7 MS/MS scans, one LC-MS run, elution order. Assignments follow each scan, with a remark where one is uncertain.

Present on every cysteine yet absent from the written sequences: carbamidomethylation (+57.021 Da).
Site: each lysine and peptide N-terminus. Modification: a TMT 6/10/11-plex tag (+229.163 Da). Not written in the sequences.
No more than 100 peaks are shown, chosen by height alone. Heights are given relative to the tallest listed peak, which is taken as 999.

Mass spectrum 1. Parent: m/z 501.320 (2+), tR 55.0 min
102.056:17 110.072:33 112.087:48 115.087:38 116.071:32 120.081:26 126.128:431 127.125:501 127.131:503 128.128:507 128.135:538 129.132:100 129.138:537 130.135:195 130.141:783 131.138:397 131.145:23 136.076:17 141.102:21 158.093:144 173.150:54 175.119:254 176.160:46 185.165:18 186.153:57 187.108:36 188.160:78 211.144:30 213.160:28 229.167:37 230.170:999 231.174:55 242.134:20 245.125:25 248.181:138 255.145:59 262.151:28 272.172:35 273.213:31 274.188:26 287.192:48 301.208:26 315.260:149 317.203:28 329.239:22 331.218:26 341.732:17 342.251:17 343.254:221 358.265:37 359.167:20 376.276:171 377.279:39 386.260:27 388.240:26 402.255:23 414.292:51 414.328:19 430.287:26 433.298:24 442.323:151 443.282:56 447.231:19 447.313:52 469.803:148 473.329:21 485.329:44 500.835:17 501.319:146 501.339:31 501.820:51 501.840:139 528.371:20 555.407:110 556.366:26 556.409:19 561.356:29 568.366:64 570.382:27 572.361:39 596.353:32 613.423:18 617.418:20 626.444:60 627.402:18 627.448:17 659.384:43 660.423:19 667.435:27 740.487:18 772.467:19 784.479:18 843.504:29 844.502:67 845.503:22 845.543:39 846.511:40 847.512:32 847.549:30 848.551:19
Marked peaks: 112.087 = imm R-NH3; 126.128 = reporter ion; 127.125 = reporter ion; 127.131 = reporter ion; 128.128 = reporter ion; 128.135 = reporter ion; 129.132 = reporter ion; 129.138 = reporter ion; 130.135 = reporter ion; 130.141 = reporter ion; 131.138 = reporter ion; 131.145 = reporter ion; 158.093 = y1-NH3; 175.119 = y1; 230.170 = intact tag; 231.174 = intact tag+i; 245.125 = y2-NH3; 262.151 = y2; 315.260 = a1; 343.254 = b1; 359.167 = y3-NH3; 414.328 = a2; 442.323 = b2; 447.231 = y4; 501.319 = parent²⁺; 501.820 = parent²⁺+i; 555.407 = b3; 556.409 = b3+i; 626.444 = b4; 627.448 = b4+i; 659.384 = y6; 740.487 = b5
Shortlist: {"IVLANSR": "75%"}

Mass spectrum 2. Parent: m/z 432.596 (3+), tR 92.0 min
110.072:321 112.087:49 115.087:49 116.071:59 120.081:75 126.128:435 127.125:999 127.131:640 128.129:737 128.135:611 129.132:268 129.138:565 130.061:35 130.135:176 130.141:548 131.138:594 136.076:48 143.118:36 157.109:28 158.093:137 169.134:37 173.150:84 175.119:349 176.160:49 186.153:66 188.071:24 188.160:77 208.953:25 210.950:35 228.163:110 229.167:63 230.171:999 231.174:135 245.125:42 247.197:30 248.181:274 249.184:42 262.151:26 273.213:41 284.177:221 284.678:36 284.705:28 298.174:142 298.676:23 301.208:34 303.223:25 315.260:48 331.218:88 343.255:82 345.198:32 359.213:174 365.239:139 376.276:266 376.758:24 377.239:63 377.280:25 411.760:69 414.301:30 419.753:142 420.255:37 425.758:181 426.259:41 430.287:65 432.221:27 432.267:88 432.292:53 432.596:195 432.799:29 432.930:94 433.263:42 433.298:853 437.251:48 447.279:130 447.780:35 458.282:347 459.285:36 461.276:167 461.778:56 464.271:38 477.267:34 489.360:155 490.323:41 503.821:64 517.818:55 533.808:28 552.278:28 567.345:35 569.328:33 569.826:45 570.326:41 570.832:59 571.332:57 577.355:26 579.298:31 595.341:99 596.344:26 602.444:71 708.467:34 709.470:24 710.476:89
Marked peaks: 110.072 = imm H; 112.087 = imm R-NH3; 126.128 = reporter ion; 127.125 = reporter ion; 127.131 = reporter ion; 128.129 = reporter ion; 128.135 = reporter ion; 129.132 = reporter ion; 129.138 = reporter ion; 130.135 = reporter ion; 130.141 = reporter ion; 131.138 = reporter ion; 157.109 = y1-H2O; 158.093 = y1-NH3; 175.119 = y1; 230.171 = intact tag; 231.174 = intact tag+i; 245.125 = y2-NH3; 262.151 = y2; 298.174 = b3²⁺; 298.676 = b3²⁺+i; 419.753 = y7²⁺; 420.255 = y7²⁺+i; 430.287 = a2; 432.596 = parent³⁺; 432.930 = parent³⁺+i; 433.263 = parent³⁺+2i; 458.282 = b2; 459.285 = b2+i; 461.276 = b6²⁺; 461.778 = b6²⁺+i; 464.271 = HRIG internal; 517.818 = b7²⁺; 567.345 = a3; 595.341 = b3; 596.344 = b3+i
Shortlist: {"VEHRIGISR": "55%"}

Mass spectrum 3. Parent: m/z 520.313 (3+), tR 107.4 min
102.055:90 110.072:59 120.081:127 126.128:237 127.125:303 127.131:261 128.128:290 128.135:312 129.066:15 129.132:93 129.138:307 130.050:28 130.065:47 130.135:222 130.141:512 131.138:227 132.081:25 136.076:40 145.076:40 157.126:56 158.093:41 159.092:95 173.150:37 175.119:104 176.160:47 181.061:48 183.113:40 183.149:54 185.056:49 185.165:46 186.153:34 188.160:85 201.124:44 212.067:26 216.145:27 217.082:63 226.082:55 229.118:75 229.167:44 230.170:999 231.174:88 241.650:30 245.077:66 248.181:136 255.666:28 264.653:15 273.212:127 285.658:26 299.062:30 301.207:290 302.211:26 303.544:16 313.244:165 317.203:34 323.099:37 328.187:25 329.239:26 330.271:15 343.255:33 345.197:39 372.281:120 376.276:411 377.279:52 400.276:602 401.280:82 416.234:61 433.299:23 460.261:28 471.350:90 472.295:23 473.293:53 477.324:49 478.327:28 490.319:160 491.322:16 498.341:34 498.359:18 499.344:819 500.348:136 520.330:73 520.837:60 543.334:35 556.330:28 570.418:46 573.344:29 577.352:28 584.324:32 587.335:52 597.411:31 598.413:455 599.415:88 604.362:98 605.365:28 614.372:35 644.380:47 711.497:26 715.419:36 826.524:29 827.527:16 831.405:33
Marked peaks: 102.055 = imm E; 126.128 = reporter ion; 127.125 = reporter ion; 127.131 = reporter ion; 128.128 = reporter ion; 128.135 = reporter ion; 129.132 = reporter ion; 129.138 = reporter ion; 130.135 = reporter ion; 130.141 = reporter ion; 131.138 = reporter ion; 201.124 = LD-CO internal; 217.082 = DE-CO internal; 229.118 = LD internal; 230.170 = intact tag; 231.174 = intact tag+i; 245.077 = DE internal; 273.212 = a1; 301.207 = b1; 302.211 = b1+i; 328.187 = VLD internal; 372.281 = a2; 376.276 = y1; 377.279 = y1+i; 400.276 = b2; 401.280 = b2+i; 471.350 = a3; 473.293 = y2-NH3; 490.319 = y2; 491.322 = y2+i; 499.344 = b3; 500.348 = b3+i; 570.418 = a4; 587.335 = y3-NH3; 598.413 = b4; 599.415 = b4+i; 604.362 = y3; 605.365 = y3+i; 711.497 = b5; 826.524 = b6; 827.527 = b6+i; 831.405 = y5-NH3
Shortlist: {"AVVVLDENNK": "99%"}
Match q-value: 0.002

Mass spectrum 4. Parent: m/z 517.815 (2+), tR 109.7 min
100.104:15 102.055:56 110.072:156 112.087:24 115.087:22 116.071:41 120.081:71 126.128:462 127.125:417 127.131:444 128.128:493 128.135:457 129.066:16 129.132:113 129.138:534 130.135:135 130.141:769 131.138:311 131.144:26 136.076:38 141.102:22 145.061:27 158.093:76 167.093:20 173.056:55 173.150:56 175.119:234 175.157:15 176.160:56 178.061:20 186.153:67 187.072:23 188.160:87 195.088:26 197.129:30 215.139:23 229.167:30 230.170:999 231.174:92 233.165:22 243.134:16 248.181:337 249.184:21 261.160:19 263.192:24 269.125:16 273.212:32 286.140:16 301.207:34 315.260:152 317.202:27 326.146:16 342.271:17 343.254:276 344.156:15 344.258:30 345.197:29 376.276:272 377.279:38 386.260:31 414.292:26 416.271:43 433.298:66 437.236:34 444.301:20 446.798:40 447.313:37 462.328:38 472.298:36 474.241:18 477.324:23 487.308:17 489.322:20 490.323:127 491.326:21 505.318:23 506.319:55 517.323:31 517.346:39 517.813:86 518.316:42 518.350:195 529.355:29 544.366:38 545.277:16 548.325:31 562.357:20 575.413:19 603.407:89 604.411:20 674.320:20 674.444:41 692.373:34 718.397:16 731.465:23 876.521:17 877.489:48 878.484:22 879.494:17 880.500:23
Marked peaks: 102.055 = imm E; 112.087 = imm R-NH3; 120.081 = imm F; 126.128 = reporter ion; 127.125 = reporter ion; 127.131 = reporter ion; 128.128 = reporter ion; 128.135 = reporter ion; 129.132 = reporter ion; 129.138 = reporter ion; 130.135 = reporter ion; 130.141 = reporter ion; 131.138 = reporter ion; 131.144 = reporter ion; 158.093 = y1-NH3; 175.119 = y1; 230.170 = intact tag; 231.174 = intact tag+i; 315.260 = a1; 343.254 = b1; 344.156 = y3-NH3; 344.258 = b1+i; 462.328 = a2; 490.323 = b2; 491.326 = b2+i; 517.813 = parent²⁺; 518.316 = parent²⁺+i; 575.413 = a3; 603.407 = b3; 604.411 = b3+i; 674.444 = b4; 692.373 = y6; 731.465 = b5
Shortlist: {"IFLAGER": "65%"}

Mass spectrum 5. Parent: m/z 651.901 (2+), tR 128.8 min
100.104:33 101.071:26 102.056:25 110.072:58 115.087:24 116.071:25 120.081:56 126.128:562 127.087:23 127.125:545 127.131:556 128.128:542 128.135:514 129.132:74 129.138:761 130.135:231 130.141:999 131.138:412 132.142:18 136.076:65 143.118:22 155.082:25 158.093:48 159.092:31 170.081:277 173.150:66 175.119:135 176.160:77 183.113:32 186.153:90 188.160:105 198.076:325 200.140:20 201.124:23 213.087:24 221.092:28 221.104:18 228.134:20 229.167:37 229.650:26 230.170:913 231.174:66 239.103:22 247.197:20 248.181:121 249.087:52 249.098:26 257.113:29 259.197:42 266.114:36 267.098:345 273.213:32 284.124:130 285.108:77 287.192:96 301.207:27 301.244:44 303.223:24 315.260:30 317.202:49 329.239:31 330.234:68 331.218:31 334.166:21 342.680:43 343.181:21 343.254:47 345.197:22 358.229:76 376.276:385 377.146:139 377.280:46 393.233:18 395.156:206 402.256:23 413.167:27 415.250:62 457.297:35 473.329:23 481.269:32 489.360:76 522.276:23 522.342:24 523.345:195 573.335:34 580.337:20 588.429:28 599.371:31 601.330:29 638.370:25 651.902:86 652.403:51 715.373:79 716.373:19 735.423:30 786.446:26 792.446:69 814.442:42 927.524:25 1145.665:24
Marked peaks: 126.128 = reporter ion; 127.125 = reporter ion; 127.131 = reporter ion; 128.128 = reporter ion; 128.135 = reporter ion; 129.132 = reporter ion; 129.138 = reporter ion; 130.135 = reporter ion; 130.141 = reporter ion; 131.138 = reporter ion; 132.142 = reporter ion+i; 159.092 = imm W; 230.170 = intact tag; 231.174 = intact tag+i; 259.197 = a1; 287.192 = b1; 330.234 = a2; 358.229 = b2; 376.276 = y1; 377.280 = y1+i; 415.250 = b3; 489.360 = y2; 573.335 = a4; 588.429 = y3; 601.330 = b4; 651.902 = parent²⁺; 652.403 = parent²⁺+i; 715.373 = b5; 716.373 = b5+i; 786.446 = a6; 814.442 = b6; 927.524 = b7
Shortlist: {"GAGWNVIK": "99%"}
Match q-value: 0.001

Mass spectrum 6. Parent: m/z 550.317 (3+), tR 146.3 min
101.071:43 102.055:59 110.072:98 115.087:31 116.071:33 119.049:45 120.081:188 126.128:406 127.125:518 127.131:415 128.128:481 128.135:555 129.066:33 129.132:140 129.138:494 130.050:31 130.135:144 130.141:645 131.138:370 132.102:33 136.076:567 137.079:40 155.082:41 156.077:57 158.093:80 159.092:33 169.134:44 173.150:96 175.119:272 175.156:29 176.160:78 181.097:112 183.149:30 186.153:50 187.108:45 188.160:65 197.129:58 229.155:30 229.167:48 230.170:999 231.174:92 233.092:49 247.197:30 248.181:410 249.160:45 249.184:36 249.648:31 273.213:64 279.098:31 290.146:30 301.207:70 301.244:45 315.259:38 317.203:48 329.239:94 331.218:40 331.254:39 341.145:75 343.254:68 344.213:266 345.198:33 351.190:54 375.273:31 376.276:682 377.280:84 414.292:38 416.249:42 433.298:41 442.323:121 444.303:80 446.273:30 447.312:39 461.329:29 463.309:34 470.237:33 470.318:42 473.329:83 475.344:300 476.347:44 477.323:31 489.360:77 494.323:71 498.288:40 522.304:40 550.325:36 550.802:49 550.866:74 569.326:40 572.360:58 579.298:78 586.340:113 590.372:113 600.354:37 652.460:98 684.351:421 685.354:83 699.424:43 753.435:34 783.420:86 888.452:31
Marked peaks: 126.128 = reporter ion; 127.125 = reporter ion; 127.131 = reporter ion; 128.128 = reporter ion; 128.135 = reporter ion; 129.132 = reporter ion; 129.138 = reporter ion; 130.135 = reporter ion; 130.141 = reporter ion; 131.138 = reporter ion; 136.076 = imm Y; 137.079 = imm Y+i; 230.170 = intact tag; 231.174 = intact tag+i; 341.145 = PGAD internal; 344.213 = b1; 376.276 = y1; 377.280 = y1+i; 475.344 = y2; 476.347 = y2+i; 498.288 = b3; 569.326 = b4; 572.360 = y3-H2O; 590.372 = y3; 684.351 = b5; 685.354 = b5+i; 753.435 = y4; 783.420 = b6
Shortlist: {"NPGADVLYDVK": "99%"}
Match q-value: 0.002

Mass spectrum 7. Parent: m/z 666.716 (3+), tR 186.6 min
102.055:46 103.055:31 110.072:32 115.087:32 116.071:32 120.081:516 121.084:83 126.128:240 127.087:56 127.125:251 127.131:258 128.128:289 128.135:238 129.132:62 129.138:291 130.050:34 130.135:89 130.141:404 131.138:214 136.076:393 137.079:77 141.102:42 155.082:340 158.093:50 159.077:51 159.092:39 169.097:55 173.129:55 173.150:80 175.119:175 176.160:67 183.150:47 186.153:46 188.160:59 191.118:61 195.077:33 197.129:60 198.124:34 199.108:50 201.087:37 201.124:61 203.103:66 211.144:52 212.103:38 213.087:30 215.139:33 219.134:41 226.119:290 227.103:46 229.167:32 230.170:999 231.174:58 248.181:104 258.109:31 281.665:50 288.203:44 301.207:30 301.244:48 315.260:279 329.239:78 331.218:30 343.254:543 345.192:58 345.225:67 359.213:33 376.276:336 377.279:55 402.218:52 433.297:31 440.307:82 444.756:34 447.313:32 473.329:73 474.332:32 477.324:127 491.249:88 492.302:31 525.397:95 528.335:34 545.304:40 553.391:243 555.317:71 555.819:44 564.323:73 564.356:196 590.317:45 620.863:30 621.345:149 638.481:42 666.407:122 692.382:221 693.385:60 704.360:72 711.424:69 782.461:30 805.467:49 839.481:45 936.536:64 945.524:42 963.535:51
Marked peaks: 102.055 = imm E; 120.081 = imm F; 121.084 = imm F+i; 126.128 = reporter ion; 127.125 = reporter ion; 127.131 = reporter ion; 128.128 = reporter ion; 128.135 = reporter ion; 129.132 = reporter ion; 129.138 = reporter ion; 130.135 = reporter ion; 130.141 = reporter ion; 131.138 = reporter ion; 136.076 = imm Y; 137.079 = imm Y+i; 226.119 = GAP internal; 230.170 = intact tag; 231.174 = intact tag+i; 301.244 = a1; 329.239 = b1; 376.276 = y1; 377.279 = y1+i; 477.324 = y2; 492.302 = b2; 564.356 = y3; 621.345 = b3; 692.382 = b4; 693.385 = b4+i; 711.424 = y4; 805.467 = b5; 945.524 = b7-H2O; 963.535 = b7
Shortlist: {"VYEAITGAPGVFSTK": "98%"}
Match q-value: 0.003

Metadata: Digest: trypsin. Run on Q Exactive HF, fragmented with HCD.